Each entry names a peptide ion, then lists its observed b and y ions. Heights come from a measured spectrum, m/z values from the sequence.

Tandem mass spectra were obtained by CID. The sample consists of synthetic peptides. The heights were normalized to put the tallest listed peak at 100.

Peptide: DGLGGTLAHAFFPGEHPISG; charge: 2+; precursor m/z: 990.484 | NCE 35
(276.155,1) [y3]  (286.140,1) [b3]  (343.161,1) [b4]  (373.208,13) [y4]  (400.183,1) [b5]
(447.227,1) [b10++]  (501.230,2) [b6]  (510.267,6) [y5]  (544.264,1) [y10++]  (594.296,1) [b12++]
(614.314,2) [b7]  (639.310,3) [y6]  (642.822,1) [b13++]  (648.312,1) [y12++]  (671.333,1) [b14++]
(683.831,1) [y13++]  (685.352,6) [b8]  (696.331,6) [y7]  (735.854,1) [b15++]  (740.373,3) [y14++]
(790.896,13) [y15++]  (793.384,100) [y8]  (804.384,41) [b16++]  (819.407,6) [y16++]  (822.410,28) [b9]
(847.918,16) [y17++]  (852.910,11) [b17++]  (893.448,28) [b10]  (904.460,6) [y18++]  (909.452,51) [b18++]
(932.971,75) [y19++]  (940.452,43) [y9]  (952.968,31) [b19++]  (1040.516,40) [b11]  (1087.521,29) [y10]
(1158.558,36) [y11]  (1187.584,94) [b12]  (1284.637,5) [b13]  (1295.617,47) [y12]  (1341.659,3) [b14]
(1366.654,24) [y13]  (1470.701,27) [b15]  (1479.738,6) [y14]  (1580.786,1) [y15]  (1607.760,42) [b16]
(1637.807,1) [y16]  (1694.828,1) [y17]  (1704.813,1) [b17]  (1807.913,1) [y18]

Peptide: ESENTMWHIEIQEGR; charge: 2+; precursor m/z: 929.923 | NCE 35
(346.124,1) [b3]  (361.183,14) [y3]  (422.730,1) [y7++]  (460.167,1) [b4]  (489.242,23) [y4]
(491.259,12) [y8++]  (508.201,2) [b8++]  (561.215,3) [b5]  (564.743,3) [b9++]  (584.299,7) [y9++]
(602.326,41) [y5]  (629.264,2) [b10++]  (649.819,11) [y10++]  (685.806,5) [b11++]  (692.256,5) [b6]
(700.343,10) [y11++]  (731.368,93) [y6]  (749.835,1) [b12++]  (757.364,18) [y12++]  (814.357,10) [b13++]
(844.452,70) [y7]  (865.402,35) [y14++]  (878.335,6) [b7]  (981.511,100) [y8]  (1015.394,30) [b8]
(1128.478,28) [b9]  (1167.591,68) [y9]  (1257.521,16) [b10]  (1298.631,23) [y10]  (1370.604,18) [b11]
(1399.679,6) [y11]  (1498.663,8) [b12]  (1627.706,11) [b13]  (1642.764,1) [y13]  (1684.727,6) [b14]

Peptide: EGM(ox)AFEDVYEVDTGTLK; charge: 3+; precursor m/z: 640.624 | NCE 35
(181.126,1) [y3++]  (187.071,1) [b2]  (260.160,1) [y5++]  (260.197,1) [y2]  (334.107,1) [b3]
(361.245,2) [y3]  (367.208,1) [y7++]  (405.144,2) [b4]  (418.266,3) [y4]  (431.729,3) [y8++]
(513.261,12) [y9++]  (519.314,29) [y5]  (552.212,7) [b5]  (562.795,8) [y10++]  (620.309,100) [y11++]
(634.341,15) [y6]  (681.255,8) [b6]  (684.830,6) [y12++]  (733.409,15) [y7]  (758.364,9) [y13++]
(793.883,6) [y14++]  (796.282,9) [b7]  (862.452,11) [y8]  (867.401,4) [y15++]  (895.350,15) [b8]
(1025.515,4) [y9]  (1058.414,3) [b9]  (1124.583,1) [y10]  (1187.456,5) [b10]  (1239.610,1) [y11]
(1401.552,1) [b12]

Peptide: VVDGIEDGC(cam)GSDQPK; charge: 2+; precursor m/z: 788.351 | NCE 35
(244.166,9) [y2]  (314.171,4) [b3]  (371.193,4) [b4]  (372.224,5) [y3]  (396.171,1) [y7++]
(482.195,1) [y9++]  (484.277,17) [b5]  (487.251,5) [y4]  (546.717,2) [y10++]  (574.283,5) [y5]
(603.259,2) [y11++]  (613.319,14) [b6]  (631.305,28) [y6]  (631.770,28) [y12++]  (689.283,42) [y13++]
(728.346,17) [b7]  (738.817,6) [y14++]  (791.335,1) [y7]  (848.357,36) [y8]  (945.398,12) [b9]
(963.384,51) [y9]  (1002.420,3) [b10]  (1089.452,5) [b11]  (1092.426,100) [y10]  (1204.479,12) [b12]
(1205.510,7) [y11]  (1262.532,14) [y12]  (1332.537,25) [b13]  (1377.559,17) [y13]  (1476.627,1) [y14]

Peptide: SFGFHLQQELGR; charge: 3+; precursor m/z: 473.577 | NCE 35
(173.116,1) [y3++]  (175.119,2) [y1]  (232.140,12) [y2]  (235.108,100) [b2]  (288.632,1) [b5++]
(292.129,10) [b3]  (301.666,4) [y5++]  (345.174,29) [b6++]  (345.224,29) [y3]  (365.696,2) [y6++]
(409.203,16) [b7++]  (422.238,10) [y7++]  (439.198,5) [b4]  (474.267,1) [y4]  (490.767,17) [y8++]
(537.754,13) [b9++]  (564.301,24) [y9++]  (576.257,5) [b5]  (592.812,9) [y10++]  (602.326,27) [y5]
(622.807,1) [b11++]  (666.346,47) [y11++]  (689.341,2) [b6]  (730.384,6) [y6]  (817.399,6) [b7]
(843.468,5) [y7]  (945.458,1) [b8]  (980.527,1) [y8]  (1074.500,1) [b9]

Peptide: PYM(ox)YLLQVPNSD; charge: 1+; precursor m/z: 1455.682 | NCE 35
(408.159,1) [b3]  (432.173,1) [y4]  (531.241,1) [y5]  (571.222,4) [b4]  (659.299,1) [y6]
(684.306,9) [b5]  (772.384,1) [y7]  (797.390,16) [b6]  (885.468,1) [y8]  (925.449,25) [b7]
(1024.517,100) [b8]  (1048.531,1) [y9]  (1121.570,2) [b9]  (1195.566,1) [y10]  (1235.613,2) [b10]
(1322.645,6) [b11]  (1358.630,1) [y11]

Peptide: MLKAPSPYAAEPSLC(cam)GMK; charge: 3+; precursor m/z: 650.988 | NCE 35
(187.117,1) [b3++]  (245.132,2) [b2]  (248.106,1) [y4++]  (271.162,1) [b5++]  (278.153,1) [y2]
(335.175,2) [y3]  (348.164,1) [y6++]  (363.204,1) [b7++]  (373.227,3) [b3]  (396.691,25) [y7++]
(444.264,4) [b4]  (461.212,3) [y8++]  (480.255,14) [b9++]  (495.205,3) [y4]  (496.731,3) [y9++]
(515.773,15) [b10++]  (532.249,5) [y10++]  (541.317,2) [b5]  (580.294,100) [b11++]  (608.289,5) [y5]
(613.781,3) [y11++]  (628.349,6) [b6]  (672.337,1) [b13++]  (695.321,4) [y6]  (705.823,1) [y13++]
(725.401,1) [b7]  (728.879,2) [b14++]  (754.350,1) [y14++]  (789.868,4) [y15++]  (792.374,83) [y7]
(808.894,2) [b15++]  (837.405,1) [b16++]  (853.916,4) [y16++]  (888.465,3) [b8]  (902.925,6) [b17++]
(910.458,2) [y17++]  (921.417,11) [y8]  (959.502,4) [b9]  (992.454,6) [y9]  (1030.539,2) [b10]
(1063.491,2) [y10]  (1159.582,7) [b11]  (1226.554,1) [y11]

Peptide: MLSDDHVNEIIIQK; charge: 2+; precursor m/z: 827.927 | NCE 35
(245.132,2) [b2]  (275.171,10) [y2]  (332.164,2) [b3]  (388.255,33) [y3]  (399.676,1) [b7++]
(429.258,1) [y7++]  (447.191,3) [b4]  (501.340,28) [y4]  (521.219,3) [b9++]  (547.322,14) [y9++]
(562.218,7) [b5]  (577.761,13) [b10++]  (604.835,18) [y10++]  (614.424,22) [y5]  (634.303,11) [b11++]
(662.349,13) [y11++]  (690.845,3) [b12++]  (699.277,30) [b6]  (705.865,94) [y12++]  (743.466,10) [y6]
(754.874,2) [b13++]  (762.407,21) [y13++]  (798.345,46) [b7]  (857.509,62) [y7]  (912.388,12) [b8]
(956.578,42) [y8]  (1041.431,40) [b9]  (1093.636,37) [y9]  (1154.515,79) [b10]  (1208.663,16) [y10]
(1267.599,100) [b11]  (1323.690,6) [y11]  (1380.683,69) [b12]  (1410.722,16) [y12]  (1508.741,21) [b13]
(1523.806,1) [y13]

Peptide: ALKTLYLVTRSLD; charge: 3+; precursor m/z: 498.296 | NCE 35
(157.115,1) [b3++]  (185.128,4) [b2]  (245.635,1) [y4++]  (247.129,3) [y2]  (296.158,3) [y5++]
(313.223,7) [b3]  (334.161,5) [y3]  (345.693,29) [y6++]  (345.713,29) [b6++]  (402.235,30) [y7++]
(402.255,30) [b7++]  (414.271,4) [b4]  (451.789,75) [b8++]  (483.766,34) [y8++]  (490.262,42) [y4]
(527.355,2) [b5]  (540.308,3) [y9++]  (580.364,10) [b10++]  (590.832,3) [y10++]  (591.310,56) [y5]
(623.880,14) [b11++]  (680.422,100) [b12++]  (690.378,36) [y6]  (690.419,36) [b6]  (711.422,1) [y12++]
(803.462,16) [y7]  (803.503,16) [b7]  (902.571,2) [b8]

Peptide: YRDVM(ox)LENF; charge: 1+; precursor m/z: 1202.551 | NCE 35
(435.199,38) [b3]  (534.267,18) [b4]  (681.302,17) [b5]  (794.387,5) [b6]  (923.429,100) [b7]
(1037.472,56) [b8]

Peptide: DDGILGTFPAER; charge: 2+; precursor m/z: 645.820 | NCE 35
(231.061,3) [b2]  (288.083,17) [b3]  (304.162,1) [y2]  (360.687,1) [y6++]  (375.199,1) [y3]
(389.198,1) [y7++]  (401.167,39) [b4]  (445.740,1) [y8++]  (472.251,37) [y4]  (502.282,2) [y9++]
(514.251,39) [b5]  (530.793,3) [y10++]  (571.272,9) [b6]  (588.306,1) [y11++]  (619.320,32) [y5]
(672.320,11) [b7]  (720.367,17) [y6]  (777.389,100) [y7]  (819.388,16) [b8]  (890.473,98) [y8]
(916.441,1) [b9]  (987.478,1) [b10]  (1003.557,1) [y9]  (1060.579,1) [y10]  (1116.521,2) [b11]

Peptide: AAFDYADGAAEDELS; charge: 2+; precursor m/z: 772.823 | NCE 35
(219.134,1) [y2]  (290.150,2) [b3]  (348.177,1) [y3]  (405.177,10) [b4]  (463.203,10) [y4]
(568.240,27) [b5]  (592.246,15) [y5]  (639.277,41) [b6]  (663.283,100) [y6]  (734.320,12) [y7]
(754.304,96) [b7]  (791.342,16) [y8]  (811.326,28) [b8]  (882.363,96) [b9]  (906.369,36) [y9]
(953.400,21) [b10]  (977.406,27) [y10]  (1082.443,34) [b11]  (1140.469,12) [y11]  (1197.469,8) [b12]
(1255.496,6) [y12]  (1326.512,73) [b13]  (1402.564,1) [y13]  (1439.596,2) [b14]  (1473.602,1) [y14]

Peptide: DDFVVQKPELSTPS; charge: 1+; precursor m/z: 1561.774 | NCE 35
(477.198,20) [b4]  (504.266,1) [y5]  (576.266,20) [b5]  (633.309,1) [y6]  (704.325,21) [b6]
(730.362,19) [y7]  (832.420,10) [b7]  (858.457,60) [y8]  (929.473,6) [b8]  (986.515,16) [y9]
(1058.515,14) [b9]  (1085.584,18) [y10]  (1171.599,49) [b10]  (1184.652,7) [y11]  (1258.631,22) [b11]
(1331.721,100) [y12]  (1359.679,99) [b12]  (1446.747,63) [y13]  (1456.732,7) [b13]

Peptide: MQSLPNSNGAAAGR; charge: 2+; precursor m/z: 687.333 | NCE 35
(232.140,2) [y2]  (260.106,10) [b2]  (303.178,2) [y3]  (347.138,7) [b3]  (352.178,1) [y8++]
(374.215,3) [y4]  (409.199,1) [y9++]  (445.252,1) [y5]  (457.726,4) [y10++]  (460.222,7) [b4]
(502.273,3) [y6]  (514.268,3) [y11++]  (557.275,1) [b5]  (557.784,1) [y12++]  (616.316,4) [y7]
(621.813,3) [y13++]  (671.318,2) [b6]  (703.348,3) [y8]  (758.350,1) [b7]  (817.391,2) [y9]
(872.393,1) [b8]  (914.444,100) [y10]  (929.415,1) [b9]  (1000.452,2) [b10]  (1027.528,7) [y11]
(1071.489,2) [b11]  (1114.560,22) [y12]  (1142.526,2) [b12]  (1199.547,1) [b13]  (1242.619,1) [y13]